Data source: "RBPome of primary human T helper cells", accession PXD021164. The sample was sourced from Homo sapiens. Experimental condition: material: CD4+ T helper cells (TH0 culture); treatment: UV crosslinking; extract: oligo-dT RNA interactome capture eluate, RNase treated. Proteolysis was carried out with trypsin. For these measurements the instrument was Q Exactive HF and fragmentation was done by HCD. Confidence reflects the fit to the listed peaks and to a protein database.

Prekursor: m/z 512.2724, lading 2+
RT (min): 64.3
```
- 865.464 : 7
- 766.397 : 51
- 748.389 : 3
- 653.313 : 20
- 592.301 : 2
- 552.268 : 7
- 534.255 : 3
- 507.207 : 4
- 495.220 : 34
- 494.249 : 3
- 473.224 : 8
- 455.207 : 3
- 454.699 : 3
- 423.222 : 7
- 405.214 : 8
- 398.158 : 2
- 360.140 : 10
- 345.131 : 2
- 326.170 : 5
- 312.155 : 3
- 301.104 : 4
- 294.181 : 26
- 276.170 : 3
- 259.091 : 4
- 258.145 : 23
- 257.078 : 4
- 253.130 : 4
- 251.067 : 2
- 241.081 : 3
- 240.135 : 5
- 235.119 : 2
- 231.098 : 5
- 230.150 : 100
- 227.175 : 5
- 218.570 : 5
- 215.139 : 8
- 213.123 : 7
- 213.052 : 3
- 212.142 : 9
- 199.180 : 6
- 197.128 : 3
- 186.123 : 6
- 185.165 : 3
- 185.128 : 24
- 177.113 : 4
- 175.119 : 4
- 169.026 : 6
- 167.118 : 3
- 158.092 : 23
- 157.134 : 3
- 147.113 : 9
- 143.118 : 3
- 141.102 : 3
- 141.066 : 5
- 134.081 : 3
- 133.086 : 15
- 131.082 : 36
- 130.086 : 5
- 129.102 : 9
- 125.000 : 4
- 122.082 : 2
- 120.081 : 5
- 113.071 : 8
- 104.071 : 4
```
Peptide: [+57.0215]-TVITEEFK
Probability: 85%
Modifications: carbamidomethylation on the N-terminus; Chemical formula: C46H74N10O16; Bond coverage: 7 of 7; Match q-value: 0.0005; Precursor neutral mass: 1022.530 Da
Fragment ions: {"230.150": "a2", "766.397": "y6", "131.082": "a1", "294.181": "y2", "258.145": "b2", "653.313": "y5", "360.140": "int(TEE)", "129.102": "y1-H2O", "147.113": "y1", "405.214": "y3-H2O", "473.224": "int(ITEE)", "215.139": "int(IT)", "865.464": "y7", "552.268": "y4", "423.222": "y3", "120.081": "imm(F)", "240.135": "b2-H2O", "130.086": "y1-NH3", "231.098": "int(TE)", "259.091": "int(EE)", "507.207": "int(TEEF)", "748.389": "y6-H2O", "276.170": "y2-H2O", "197.128": "int(IT-H2O)", "534.255": "y4-H2O", "241.081": "int(EE-H2O)"}